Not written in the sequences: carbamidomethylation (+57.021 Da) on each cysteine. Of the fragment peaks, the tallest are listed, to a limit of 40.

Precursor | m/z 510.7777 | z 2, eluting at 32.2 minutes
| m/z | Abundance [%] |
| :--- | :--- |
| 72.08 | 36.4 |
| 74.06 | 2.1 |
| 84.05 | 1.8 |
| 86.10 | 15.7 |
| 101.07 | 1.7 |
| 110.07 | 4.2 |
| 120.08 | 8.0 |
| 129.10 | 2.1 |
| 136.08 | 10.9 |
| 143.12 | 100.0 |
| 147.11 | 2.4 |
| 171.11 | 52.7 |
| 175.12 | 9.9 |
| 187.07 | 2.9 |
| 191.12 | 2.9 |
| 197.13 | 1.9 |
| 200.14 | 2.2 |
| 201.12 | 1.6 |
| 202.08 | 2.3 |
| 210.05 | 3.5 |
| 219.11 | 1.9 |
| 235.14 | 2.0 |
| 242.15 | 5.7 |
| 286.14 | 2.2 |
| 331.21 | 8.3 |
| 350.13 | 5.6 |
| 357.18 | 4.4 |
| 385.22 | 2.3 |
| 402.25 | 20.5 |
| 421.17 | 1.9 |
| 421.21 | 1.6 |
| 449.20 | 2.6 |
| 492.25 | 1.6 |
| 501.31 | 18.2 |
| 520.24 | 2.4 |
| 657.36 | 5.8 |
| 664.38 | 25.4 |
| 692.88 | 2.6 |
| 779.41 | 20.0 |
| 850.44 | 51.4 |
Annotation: [(72.08, "Imm-V"), (136.08, "Imm-Y"), (143.12, "a2"), (171.11, "b2"), (175.12, "y1"), (187.07, "int(AD)"), (242.15, "b3"), (286.14, "int(VAD)"), (331.21, "y3"), (350.13, "int(ADY)"), (357.18, "b4"), (385.22, "y4-NH3"), (402.25, "y4"), (449.20, "int(VADY)"), (492.25, "a5"), (501.31, "y5"), (520.24, "b5"), (664.38, "y6"), (779.41, "y7"), (850.44, "y8")]
Sequences that fit: {"AVADYVAGVR": "99%"}
Theoretical neutral mass: 1019.5400 Da
Mass error: +0.8 ppm
Backbone bonds with an ion: 7 of 9
Source protein: C-type cytochrome (H16_A3451, Q0K652)
Protein positions: 210-219
Taxon: Cupriavidus necator

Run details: The sample derives from Cupriavidus necator H16. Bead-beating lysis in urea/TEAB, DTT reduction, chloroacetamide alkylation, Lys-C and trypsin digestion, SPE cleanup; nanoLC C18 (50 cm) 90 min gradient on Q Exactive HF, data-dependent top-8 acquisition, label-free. Sample conditions: strain: H16 (DSM 428); genome: GCA_000009285.2; material: whole cells; setting: chemostat steady state; medium: minimal medium, ammonium limitation (fructose carbon source); dilution rate: 0.25 per hour. Protease: trypsin. MS/MS on Q Exactive HF, fragmentation by HCD.